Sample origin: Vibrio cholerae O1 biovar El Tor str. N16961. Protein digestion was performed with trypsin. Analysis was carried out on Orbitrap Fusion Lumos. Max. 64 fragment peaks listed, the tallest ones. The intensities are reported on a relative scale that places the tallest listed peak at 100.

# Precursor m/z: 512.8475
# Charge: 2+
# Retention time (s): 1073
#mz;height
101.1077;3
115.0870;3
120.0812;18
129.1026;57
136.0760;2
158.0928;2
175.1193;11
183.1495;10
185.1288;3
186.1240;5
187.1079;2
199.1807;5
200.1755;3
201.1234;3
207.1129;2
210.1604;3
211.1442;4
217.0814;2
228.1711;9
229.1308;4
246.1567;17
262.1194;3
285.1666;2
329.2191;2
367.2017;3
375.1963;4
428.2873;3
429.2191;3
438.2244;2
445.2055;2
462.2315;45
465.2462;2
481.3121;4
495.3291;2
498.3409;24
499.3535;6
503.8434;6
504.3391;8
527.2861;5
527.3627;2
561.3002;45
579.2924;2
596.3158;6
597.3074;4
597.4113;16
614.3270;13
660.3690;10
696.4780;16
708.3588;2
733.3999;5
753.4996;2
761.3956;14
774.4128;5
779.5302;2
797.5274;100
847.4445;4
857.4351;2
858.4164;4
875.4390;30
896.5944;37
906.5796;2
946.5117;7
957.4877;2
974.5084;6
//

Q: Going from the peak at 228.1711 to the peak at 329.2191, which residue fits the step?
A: Delta = 101.0480; match: threonine (T) (residue mass 101.0477).

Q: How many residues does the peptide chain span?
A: Length: 9 residues.

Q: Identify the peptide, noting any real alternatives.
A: KVTVVPILR
P(correct): 99%
Next best: -

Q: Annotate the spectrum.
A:
175.1193: y1
498.3409: y4
597.4113: y5
696.4780: y6
797.5274: y7
896.5944: y8
228.1711: b2
329.2191: b3
428.2873: b4
158.0928: y1-17
481.3121: y4-17
210.1604: b2-18
211.1442: b2-17
101.1077: a1
200.1755: a2
503.8434: parent-18^2
504.3391: parent-17^2
201.1234: internal VT
Probable co-eluting peptide: QRIESFNVVSEAR (3+), giving y2 246.1567, b2 285.1666, y3 375.1963, y4 462.2315, y5 561.3002, b5 614.3270, y6 660.3690, b6 761.3956, y7 774.4128, b7 875.4390, b8 974.5084